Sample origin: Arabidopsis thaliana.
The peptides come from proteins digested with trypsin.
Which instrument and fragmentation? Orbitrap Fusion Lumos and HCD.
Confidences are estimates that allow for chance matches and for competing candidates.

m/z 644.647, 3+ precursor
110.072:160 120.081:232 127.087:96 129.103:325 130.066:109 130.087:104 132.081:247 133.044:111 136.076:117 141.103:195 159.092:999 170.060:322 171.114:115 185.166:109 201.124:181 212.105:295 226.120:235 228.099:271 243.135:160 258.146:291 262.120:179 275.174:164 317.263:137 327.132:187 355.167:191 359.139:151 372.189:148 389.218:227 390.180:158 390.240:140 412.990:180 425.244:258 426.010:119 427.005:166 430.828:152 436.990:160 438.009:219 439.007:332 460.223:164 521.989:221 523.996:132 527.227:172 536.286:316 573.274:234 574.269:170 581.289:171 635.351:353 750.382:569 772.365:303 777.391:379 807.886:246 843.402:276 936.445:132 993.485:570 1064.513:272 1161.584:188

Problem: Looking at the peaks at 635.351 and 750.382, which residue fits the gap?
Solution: The gap is 115.031, which matches aspartate (D), residue mass 115.027.

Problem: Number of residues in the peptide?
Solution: Number of residues: 16.

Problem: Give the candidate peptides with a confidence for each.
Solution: WEKEPTPAGWDVFNQK [0.99]

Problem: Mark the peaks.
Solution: F immonium = 120.081, y1-H2O = 129.103, y1-NH3 = 130.087, W immonium = 159.092, internal PAG = 226.120, y2-NH3 = 258.146, internal FN = 262.120, y2 = 275.174, internal GWD = 359.139, y3-NH3 = 372.189, y3 = 389.218, internal FNQ = 390.180, y7-NH3^2+ = 460.223, internal PAGWD = 527.227, y4 = 536.286, b4 = 573.274, y10^2+ = 581.289, y5 = 635.351, y6 = 750.382, b13^2+ = 772.365, y7 = 936.445, y8 = 993.485, y9 = 1064.513, y10 = 1161.584

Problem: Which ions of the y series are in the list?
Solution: y2, y3, y4, y5, y6, y7, y8, y9 and y10.